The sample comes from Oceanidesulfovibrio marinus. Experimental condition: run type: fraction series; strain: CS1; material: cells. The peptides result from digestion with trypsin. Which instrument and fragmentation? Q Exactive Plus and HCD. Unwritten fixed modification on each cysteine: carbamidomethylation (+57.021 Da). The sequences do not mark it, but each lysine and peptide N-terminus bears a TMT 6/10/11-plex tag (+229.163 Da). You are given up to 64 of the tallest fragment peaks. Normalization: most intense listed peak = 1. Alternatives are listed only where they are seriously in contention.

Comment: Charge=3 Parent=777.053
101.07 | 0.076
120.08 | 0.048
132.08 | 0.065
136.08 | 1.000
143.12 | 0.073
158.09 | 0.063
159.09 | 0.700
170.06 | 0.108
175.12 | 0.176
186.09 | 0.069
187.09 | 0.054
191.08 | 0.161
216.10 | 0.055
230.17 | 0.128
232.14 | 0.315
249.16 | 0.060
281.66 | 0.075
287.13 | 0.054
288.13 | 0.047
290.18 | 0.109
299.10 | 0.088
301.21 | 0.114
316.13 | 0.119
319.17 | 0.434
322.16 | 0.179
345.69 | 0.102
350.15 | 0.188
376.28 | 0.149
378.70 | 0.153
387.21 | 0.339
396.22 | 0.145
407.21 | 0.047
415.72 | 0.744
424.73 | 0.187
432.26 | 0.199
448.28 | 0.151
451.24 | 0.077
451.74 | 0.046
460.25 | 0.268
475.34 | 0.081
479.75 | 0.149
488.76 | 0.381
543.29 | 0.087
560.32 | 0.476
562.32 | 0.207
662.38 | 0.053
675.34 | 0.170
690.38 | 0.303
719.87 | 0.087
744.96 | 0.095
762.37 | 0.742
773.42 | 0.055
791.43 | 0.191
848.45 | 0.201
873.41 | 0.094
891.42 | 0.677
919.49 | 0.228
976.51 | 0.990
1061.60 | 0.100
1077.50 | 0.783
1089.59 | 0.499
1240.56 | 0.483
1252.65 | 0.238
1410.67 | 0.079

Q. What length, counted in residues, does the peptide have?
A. 19 amino acid residues.

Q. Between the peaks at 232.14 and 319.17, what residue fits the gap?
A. The interval measures 87.03 and matches serine (S), residue mass 87.03.

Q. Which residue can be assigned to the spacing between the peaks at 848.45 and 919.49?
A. A difference of 71.04 is observed; it matches alanine (A), residue mass 71.04.

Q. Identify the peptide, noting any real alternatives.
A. AFNQTGAGLYWESDQLSGR [near certain]

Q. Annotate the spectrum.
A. 101.07 -> immonium Q, 120.08 -> immonium F, 136.08 -> immonium Y, 158.09 -> y1-17, 159.09 -> immonium W, 175.12 -> y1, 186.09 -> int. GAG, 230.17 -> intact tag, 232.14 -> y2, 287.13 -> int. QTG, 288.13 -> int. WE-28, 301.21 -> b1, 316.13 -> int. WE, 319.17 -> y3, 322.16 -> int. YW-28, 350.15 -> int. YW, 432.26 -> y4, 448.28 -> b2, 543.29 -> y5-17, 560.32 -> y5, 562.32 -> b3, 662.38 -> a4, 675.34 -> y6, 690.38 -> b4, 762.37 -> y7, 773.42 -> b5-18, 791.43 -> b5, 848.45 -> b6, 873.41 -> y8-18, 891.42 -> y8, 919.49 -> b7, 976.51 -> b8, 1061.60 -> a9, 1077.50 -> y9, 1089.59 -> b9, 1240.56 -> y10, 1252.65 -> b10, 1410.67 -> y12

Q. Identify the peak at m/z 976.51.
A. What appears at m/z 976.51 is b8, namely the first 8 residues (AFNQTGAG), charge 1+.

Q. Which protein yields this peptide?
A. 3-phosphoshikimate 1-carboxyvinyltransferase (E8L03_09665, A0ABX6NGL2), residues 161 to 179; the same sequence is also encoded elsewhere (other genes: 1).